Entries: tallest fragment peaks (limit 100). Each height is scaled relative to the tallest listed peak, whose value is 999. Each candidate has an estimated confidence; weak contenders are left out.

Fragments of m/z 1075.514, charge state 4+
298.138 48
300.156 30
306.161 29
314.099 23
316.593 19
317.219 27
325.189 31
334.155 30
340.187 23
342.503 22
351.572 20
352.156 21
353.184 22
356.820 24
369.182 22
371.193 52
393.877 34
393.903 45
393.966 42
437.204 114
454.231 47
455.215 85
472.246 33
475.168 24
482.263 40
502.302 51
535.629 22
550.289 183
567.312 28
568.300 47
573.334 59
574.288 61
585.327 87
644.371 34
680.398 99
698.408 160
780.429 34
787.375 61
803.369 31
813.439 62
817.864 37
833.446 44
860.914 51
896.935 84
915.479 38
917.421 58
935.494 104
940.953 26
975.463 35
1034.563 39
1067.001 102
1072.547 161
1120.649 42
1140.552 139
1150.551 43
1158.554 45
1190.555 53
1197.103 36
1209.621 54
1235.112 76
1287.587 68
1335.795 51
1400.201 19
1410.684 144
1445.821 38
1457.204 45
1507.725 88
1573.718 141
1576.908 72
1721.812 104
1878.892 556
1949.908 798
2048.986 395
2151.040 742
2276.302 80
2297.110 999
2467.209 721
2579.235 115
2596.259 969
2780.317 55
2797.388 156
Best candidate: QLETLLDSEEETDSIEGLFTVASAFYNSHHYQAAGQVAK (confidence 99%)
Formula: C189H284N48O67
Calculated mass: 4298.0291 Da
Share of listed intensity explained: 69%
Backbone bonds with an ion: 23 of 38
Fragment matches:
- y3, 317.219
- y5, 502.302
- y6, 573.334
- y7, 644.371
- y9, 935.494
- y10, 1072.547
- y11, 1209.621
- y13, 1410.684
- y14++, 787.375
- y15++, 860.914
- y15+++, 574.288
- y17, 1878.892
- y18, 1949.908
- y18++, 975.463
- y19, 2048.986
- y21, 2297.110
- y23, 2467.209
- y24, 2596.259
- b3, 371.193
- b4, 472.246
- b5, 585.327
- b6, 698.408
- b7, 813.439
- b10, 1158.554
- b11, 1287.587
- b24, 2579.235
- y20-NH3++, 1067.001
- y22-NH3++, 1197.103
- b3-H2O, 353.184
- b4-H2O, 454.231
- b4-NH3, 455.215
- b5-H2O, 567.312
- b5-NH3, 568.300
- b6-H2O, 680.398
- b10-H2O, 1140.552
- int IEG, 300.156
- int SEEE, 475.168

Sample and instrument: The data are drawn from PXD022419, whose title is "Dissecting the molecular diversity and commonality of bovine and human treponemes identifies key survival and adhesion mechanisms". Conditions of this sample: organism: Treponema phagedenis; material: cell pellet. Protease used: trypsin. Instrument: Q Exactive.